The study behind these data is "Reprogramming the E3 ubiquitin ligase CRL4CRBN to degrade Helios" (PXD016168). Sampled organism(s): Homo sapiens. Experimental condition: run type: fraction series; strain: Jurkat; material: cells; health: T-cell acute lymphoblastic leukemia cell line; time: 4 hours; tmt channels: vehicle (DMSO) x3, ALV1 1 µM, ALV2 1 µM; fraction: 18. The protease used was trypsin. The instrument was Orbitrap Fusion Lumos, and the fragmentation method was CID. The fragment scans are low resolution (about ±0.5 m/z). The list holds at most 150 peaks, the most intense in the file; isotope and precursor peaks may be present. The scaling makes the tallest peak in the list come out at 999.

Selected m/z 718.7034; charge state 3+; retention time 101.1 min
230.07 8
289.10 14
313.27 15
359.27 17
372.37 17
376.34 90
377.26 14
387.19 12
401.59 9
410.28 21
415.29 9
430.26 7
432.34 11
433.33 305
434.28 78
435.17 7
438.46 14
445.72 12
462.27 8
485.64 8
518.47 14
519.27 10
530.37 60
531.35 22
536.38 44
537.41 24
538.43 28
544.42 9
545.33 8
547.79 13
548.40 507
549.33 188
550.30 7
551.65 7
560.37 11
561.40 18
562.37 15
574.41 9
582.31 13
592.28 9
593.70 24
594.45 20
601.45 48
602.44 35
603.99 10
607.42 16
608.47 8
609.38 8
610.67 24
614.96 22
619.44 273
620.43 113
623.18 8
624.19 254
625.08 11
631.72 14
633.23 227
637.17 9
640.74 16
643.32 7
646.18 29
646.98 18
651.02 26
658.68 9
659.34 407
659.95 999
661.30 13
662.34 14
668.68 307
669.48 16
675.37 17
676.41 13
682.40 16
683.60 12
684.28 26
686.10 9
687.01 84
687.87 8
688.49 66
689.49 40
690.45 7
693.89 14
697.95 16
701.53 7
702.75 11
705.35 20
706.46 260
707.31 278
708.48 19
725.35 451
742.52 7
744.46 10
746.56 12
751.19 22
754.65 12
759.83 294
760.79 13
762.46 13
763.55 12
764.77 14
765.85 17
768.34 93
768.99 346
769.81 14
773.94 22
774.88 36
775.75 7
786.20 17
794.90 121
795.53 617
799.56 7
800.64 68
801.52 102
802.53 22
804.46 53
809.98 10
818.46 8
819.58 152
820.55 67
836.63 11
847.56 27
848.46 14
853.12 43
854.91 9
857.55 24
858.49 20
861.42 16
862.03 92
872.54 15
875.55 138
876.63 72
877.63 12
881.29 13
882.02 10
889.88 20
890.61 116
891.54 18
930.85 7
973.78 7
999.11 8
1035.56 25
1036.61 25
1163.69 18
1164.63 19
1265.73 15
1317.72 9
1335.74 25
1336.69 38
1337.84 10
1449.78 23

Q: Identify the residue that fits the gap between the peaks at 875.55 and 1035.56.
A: gap=160.01; residue=cysteine (C) with carbamidomethylation; residue mass=160.03

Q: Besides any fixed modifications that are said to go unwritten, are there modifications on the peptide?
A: Yes. Mods: a TMT 6/10/11-plex tag on the N-terminus, carbamidomethylation on C7 and a TMT 6/10/11-plex tag on K16.

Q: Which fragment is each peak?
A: 376.34 is y1 | 433.33 is y2 | 548.40 is y3 | 619.44 is y4 | 706.46 is y5 | 819.58 is y6 | 410.28 is y6++ | 890.61 is y7 | 875.55 is b6 | 1035.56 is b7 | 633.23 is b9++ | 1335.74 is b10 | 668.68 is b10++ | 725.35 is b11++ | 768.34 is b12++ | 530.37 is y3-H2O | 601.45 is y4-H2O | 801.52 is y6-H2O | 857.55 is b6-H2O | 659.34 is b10-H2O++ | 794.90 is b13-H2O++ | 847.56 is a6 | 759.83 is b12-H2O++ or b12-NH3++ | 377.26 is y1 iso1 | 434.28 is y2 iso1 | 549.33 is y3 iso1 | 620.43 is y4 iso1 | 820.55 is y6 iso1 | 876.63 is b6 iso1 | 891.54 is y7 iso1

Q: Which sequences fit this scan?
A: (+229.16)-EAMNSIC(+57.02)QTALSADGK(+229.16) (99%)